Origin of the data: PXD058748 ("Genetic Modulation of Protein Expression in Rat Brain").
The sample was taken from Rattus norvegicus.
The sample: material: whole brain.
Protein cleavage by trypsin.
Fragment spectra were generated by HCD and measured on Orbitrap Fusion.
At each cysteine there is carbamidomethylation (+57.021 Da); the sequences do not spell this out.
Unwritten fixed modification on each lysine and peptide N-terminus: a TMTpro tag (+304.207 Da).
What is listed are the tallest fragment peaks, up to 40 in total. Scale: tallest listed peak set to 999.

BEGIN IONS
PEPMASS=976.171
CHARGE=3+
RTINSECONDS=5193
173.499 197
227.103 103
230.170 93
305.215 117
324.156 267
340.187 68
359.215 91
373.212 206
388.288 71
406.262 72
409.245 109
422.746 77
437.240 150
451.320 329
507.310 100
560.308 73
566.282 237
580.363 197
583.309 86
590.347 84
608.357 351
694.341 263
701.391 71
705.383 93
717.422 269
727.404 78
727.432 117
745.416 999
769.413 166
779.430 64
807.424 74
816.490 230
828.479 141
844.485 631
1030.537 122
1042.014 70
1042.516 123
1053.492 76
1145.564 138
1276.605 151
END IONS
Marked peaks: 451.320: y_1 +K, 580.363: y_2 +E, 727.432: y_3 +F, 828.479: y_4 +T, 1030.537: y_6 +SD, 1145.564: y_7 +D, 1276.605: y_8 +M, 1042.014: y_15^2+, 406.262: b_1 +T, 507.310: b_2 +T, 608.357: b_3 +T, 745.416: b_4 +H, 373.212: b_4^2+, 844.485: b_5 +V, 422.746: b_5^2+, 705.383: b_10^2+, 769.413: b_11^2+ +Q, 590.347: b_3-18, 727.404: b_4-18, 717.422: a_4, 816.490: a_5, 227.103: PE internal, 324.156: PPE internal, 340.187: PEL internal, 437.240: PPEL internal, 566.282: PPELE internal, 694.341: PPELEQ internal, 305.215: cleaved tag, 1042.516: y_15^2+ isotope
Potential peptides:
1. TTTHVPPELEQIMDSDTFEK (prob. 0.99)
Mods: only the fixed ones; Chemical formula: C116[13C]14H206N26[15N]4O43S; Intensity explained: 86%; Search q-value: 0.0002; Source protein: CAAX prenyl protease (Zmpste24, A6IS04); Position in protein: 47-66; Organism: Rattus norvegicus